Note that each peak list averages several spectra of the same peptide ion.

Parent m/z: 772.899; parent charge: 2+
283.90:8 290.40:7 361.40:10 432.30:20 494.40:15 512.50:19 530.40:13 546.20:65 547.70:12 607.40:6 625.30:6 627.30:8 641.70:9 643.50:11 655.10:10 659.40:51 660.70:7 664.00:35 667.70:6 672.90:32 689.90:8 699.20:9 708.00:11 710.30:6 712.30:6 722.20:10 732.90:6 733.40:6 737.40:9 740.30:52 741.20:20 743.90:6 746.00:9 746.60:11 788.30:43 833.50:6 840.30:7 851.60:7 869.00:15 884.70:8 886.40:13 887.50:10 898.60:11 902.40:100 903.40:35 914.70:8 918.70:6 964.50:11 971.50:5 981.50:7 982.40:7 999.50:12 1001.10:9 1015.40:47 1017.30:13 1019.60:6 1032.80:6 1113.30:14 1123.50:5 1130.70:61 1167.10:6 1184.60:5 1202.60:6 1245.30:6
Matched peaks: 361.40 -> y3, 432.30 -> y4, 530.40 -> b5, 546.20 -> y5, 625.30 -> b6-H2O, 643.50 -> b6, 659.40 -> y6, 664.00 -> y12-H2O++, 672.90 -> y12++, 740.30 -> b7-NH3, 741.20 -> b7-NH3 iso1, 788.30 -> y7, 886.40 -> b8, 887.50 -> b8 iso1, 902.40 -> y8, 903.40 -> y8 iso1, 971.50 -> a9, 981.50 -> b9-H2O, 982.40 -> b9-NH3, 999.50 -> b9, 1015.40 -> y9, 1113.30 -> b10 or y10-NH3, 1130.70 -> y10, 1184.60 -> b11
Shortlist:
* LSTLDLNEINAADR [0.99]
Modifications: none
Formula: C64H109N19O25
Calculated monoisotopic mass: 1543.7842 Da
Protein: Sensor protein QseC (qseC, P40719)
Location: 55-68

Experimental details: Sample from Escherichia coli. The fragments were produced by CID. Expect fragment mass errors of up to 0.5 m/z.